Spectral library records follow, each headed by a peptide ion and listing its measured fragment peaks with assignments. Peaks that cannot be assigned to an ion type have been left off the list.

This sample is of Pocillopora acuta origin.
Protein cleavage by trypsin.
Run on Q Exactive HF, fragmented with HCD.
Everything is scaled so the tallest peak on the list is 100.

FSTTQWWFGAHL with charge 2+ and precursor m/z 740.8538
110.072 Th / 31 = Imm-H | 120.081 Th / 100 = Imm-F | 159.091 Th / 15 = Imm-W |
185.092 Th / 13 = internal TT-H2O | 203.102 Th / 6 = internal TT | 207.113 Th / 24 = a2+ |
212.103 Th / 5 = internal TQ-H2O | 217.098 Th / 14 = b2-H2O+ | 230.113 Th / 12 = internal TQ |
235.107 Th / 19 = b2+ | 251.150 Th / 7 = y2-H2O+ | 266.124 Th / 8 = internal GAH |
269.160 Th / 55 = y2+ | 318.144 Th / 19 = b3-H2O+ | 340.198 Th / 8 = y3+ |
397.219 Th / 33 = y4+ | 413.193 Th / 8 = internal FGAH | 419.191 Th / 10 = b4-H2O+ |
544.287 Th / 39 = y5+ | 730.366 Th / 41 = y6+ | 916.446 Th / 43 = y7+ |
1027.481 Th / 15 = y8-NH3+ | 1044.498 Th / 8 = y8+ | 1145.552 Th / 13 = y9+ |
1246.599 Th / 8 = y10+
Chance of being right: 0.99

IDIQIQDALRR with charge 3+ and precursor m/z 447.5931
101.071 Th / 12 = Imm-Q | 112.087 Th / 6 = Imm-R-NH3 | 175.119 Th / 44 = y1+ |
201.123 Th / 78 = a2+ | 229.118 Th / 33 = b2+ | 258.174 Th / 12 = y4++ |
357.176 Th / 11 = internal DIQ | 436.259 Th / 32 = y7++ | 491.282 Th / 11 = y8-H2O++ |
491.776 Th / 19 = y8-NH3++ | 500.287 Th / 34 = y8++ | 515.344 Th / 11 = y4+ |
556.831 Th / 72 = y9++ | 605.836 Th / 7 = y10-NH3++ | 613.347 Th / 9 = y5-NH3+ |
614.344 Th / 100 = y10++ | 741.405 Th / 10 = y6-NH3+ | 854.484 Th / 8 = y7-NH3+
Chance of being right: 0.99

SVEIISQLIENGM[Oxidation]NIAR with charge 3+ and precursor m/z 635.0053
159.113 Th / 100 = a2+ | 175.119 Th / 75 = y1+ | 187.108 Th / 65 = b2+ |
316.150 Th / 50 = b3+ | 429.236 Th / 34 = b4+ | 613.340 Th / 29 = y6-CH4SO+ |
677.342 Th / 29 = y6+ | 727.384 Th / 33 = y7-CH4SO+ | 791.382 Th / 43 = y7+ |
856.422 Th / 53 = y8-CH4SO+ | 903.399 Th / 23 = y8-NH3+ | 920.423 Th / 76 = y8+ |
969.514 Th / 29 = y9-CH4SO+ | 1016.490 Th / 34 = y9-NH3+ | 1033.511 Th / 32 = y9+
Chance of being right: 0.99